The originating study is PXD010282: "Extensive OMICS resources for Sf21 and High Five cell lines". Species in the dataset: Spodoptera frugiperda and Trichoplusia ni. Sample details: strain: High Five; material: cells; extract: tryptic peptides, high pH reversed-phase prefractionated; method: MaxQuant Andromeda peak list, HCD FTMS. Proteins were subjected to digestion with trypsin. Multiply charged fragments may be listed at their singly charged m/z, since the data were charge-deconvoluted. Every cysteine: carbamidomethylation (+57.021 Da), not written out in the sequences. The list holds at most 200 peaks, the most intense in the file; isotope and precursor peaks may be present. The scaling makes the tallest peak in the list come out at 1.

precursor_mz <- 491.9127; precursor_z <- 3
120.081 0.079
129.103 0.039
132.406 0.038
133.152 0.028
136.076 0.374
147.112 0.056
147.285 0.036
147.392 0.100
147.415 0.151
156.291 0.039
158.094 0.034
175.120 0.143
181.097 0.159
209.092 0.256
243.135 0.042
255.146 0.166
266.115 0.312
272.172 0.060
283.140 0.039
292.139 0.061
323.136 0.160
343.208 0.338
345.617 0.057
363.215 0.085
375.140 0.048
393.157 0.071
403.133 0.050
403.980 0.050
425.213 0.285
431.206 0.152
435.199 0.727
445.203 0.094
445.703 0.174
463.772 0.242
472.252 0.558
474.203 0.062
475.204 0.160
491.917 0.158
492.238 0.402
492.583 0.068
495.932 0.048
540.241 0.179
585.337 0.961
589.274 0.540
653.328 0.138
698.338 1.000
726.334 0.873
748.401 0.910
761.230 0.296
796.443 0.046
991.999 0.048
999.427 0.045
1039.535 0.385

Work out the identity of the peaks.
y1 = 175.120 | y2 = 272.172 | y3 = 343.208 | y4 = 472.252 | y5 = 585.337 | y6 = 748.401 | y9 = 1039.535 | b3 = 435.199 | b5 = 589.274 | b6 = 726.334 | b7++ = 445.203 | y1-NH3 = 158.094 | y2-NH3 = 255.146 | a6 = 698.338 | precursor+++ = 491.917 | int(LE) = 243.135 | int(PGH) = 292.139 | imm Y = 136.076

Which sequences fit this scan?
YRDPGHYLEAPR
ID confidence: 99%
Alternatives: none in contention

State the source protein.
Bromodomain adjacent to zinc finger domain protein 1A (LOC113504729, A0A7E5WQD0, Trichoplusia ni), residues 971 to 982; the same sequence is also encoded elsewhere (other genes: 1).

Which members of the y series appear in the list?
y1, y2, y3, y4, y5, y6 and y9.

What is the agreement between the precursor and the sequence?
The calculated m/z equals 491.9126; accordingly, the error equals +0.1 ppm.

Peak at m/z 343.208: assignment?
m/z 343.208 is due to y3, that is, the last 3 residues (APR), charge 1+.